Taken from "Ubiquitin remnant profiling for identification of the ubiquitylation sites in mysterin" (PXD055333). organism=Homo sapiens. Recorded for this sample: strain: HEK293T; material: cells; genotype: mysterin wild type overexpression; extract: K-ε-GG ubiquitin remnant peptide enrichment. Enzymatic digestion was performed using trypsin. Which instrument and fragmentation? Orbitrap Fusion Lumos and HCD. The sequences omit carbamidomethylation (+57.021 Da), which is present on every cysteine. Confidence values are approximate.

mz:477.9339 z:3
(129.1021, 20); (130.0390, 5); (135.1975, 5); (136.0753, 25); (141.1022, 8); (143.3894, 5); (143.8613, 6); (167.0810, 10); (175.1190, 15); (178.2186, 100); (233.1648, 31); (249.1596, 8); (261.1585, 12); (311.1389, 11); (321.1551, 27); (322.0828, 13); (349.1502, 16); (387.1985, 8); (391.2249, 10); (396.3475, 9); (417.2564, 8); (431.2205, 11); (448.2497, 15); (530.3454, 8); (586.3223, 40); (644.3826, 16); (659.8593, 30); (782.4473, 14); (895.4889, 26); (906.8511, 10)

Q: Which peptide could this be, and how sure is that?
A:
1) IFYINHNIK[GG]R [99%]

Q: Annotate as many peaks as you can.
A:
ion	m/z
imm(Y)	136.0753
y1	175.1190
a2	233.1648
b2	261.1585
int(FY)	311.1389
y5(2+)	391.2249
y2	417.2564
y6(2+)	448.2497
y3	530.3454
y8(2+)	586.3223
y4	644.3826
y9(2+)	659.8593
y6	895.4889

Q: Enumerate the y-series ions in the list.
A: y1, y2, y3, y4, y5, y6, y8 and y9.